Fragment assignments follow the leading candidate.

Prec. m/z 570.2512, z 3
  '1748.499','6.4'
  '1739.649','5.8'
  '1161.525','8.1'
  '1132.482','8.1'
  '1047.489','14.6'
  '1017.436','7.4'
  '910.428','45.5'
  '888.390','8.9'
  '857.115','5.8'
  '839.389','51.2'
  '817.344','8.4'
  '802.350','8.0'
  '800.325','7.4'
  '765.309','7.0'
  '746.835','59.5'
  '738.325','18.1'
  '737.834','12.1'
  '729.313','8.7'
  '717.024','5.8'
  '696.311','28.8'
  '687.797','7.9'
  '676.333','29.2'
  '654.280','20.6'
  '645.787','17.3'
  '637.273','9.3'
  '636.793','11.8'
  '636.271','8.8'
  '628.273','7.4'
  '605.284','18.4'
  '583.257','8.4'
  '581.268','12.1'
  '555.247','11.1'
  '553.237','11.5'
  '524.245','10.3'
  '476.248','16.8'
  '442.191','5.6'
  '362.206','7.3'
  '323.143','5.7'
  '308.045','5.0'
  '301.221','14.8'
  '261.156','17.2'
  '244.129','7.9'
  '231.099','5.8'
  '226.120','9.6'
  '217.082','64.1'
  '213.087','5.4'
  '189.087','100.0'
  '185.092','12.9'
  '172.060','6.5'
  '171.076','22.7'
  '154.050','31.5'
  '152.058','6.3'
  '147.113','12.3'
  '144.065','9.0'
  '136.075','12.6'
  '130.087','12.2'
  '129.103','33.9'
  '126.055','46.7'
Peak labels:
  147.113 y1
  261.156 y2
  362.206 y3
  476.248 y4
  605.284 y5
  676.333 y6
  839.389 y7
  910.428 y8
  1047.489 y9
  524.245 y9++
  1161.525 y10
  581.268 y10++
  645.787 y11++
  696.311 y12++
  746.835 y13++
  217.082 b2
  129.103 y1-H2O
  130.087 y1-NH3
  244.129 y2-NH3
  637.273 y11-NH3++
  687.797 y12-NH3++
  737.834 y13-H2O++
  738.325 y13-NH3++
  802.350 y14-H2O++
  189.087 a2
  213.087 int(ET-H2O)
  231.099 int(ET)
  323.143 int(NHA)
  136.075 immonium Y
What it could be:
1. SETTENHAYAENTNK - 99%
PTMs: none | Matched intensity: 66% | Cleavages seen: 13 of 14 | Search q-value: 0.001 | Protein: Outer membrane protein (PBR_0732, D8DT53) | Protein positions: 510-524 | Organism: Segatella baroniae | Peptide ends: one end was not made by the enzyme | Stretches of unproven order: S1-E2

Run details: This sample is of Segatella baroniae B14 origin. Conditions of this sample: strain: B14; material: cells; medium: M2-B. Protease used: trypsin. Setup: Q Exactive HF, HCD.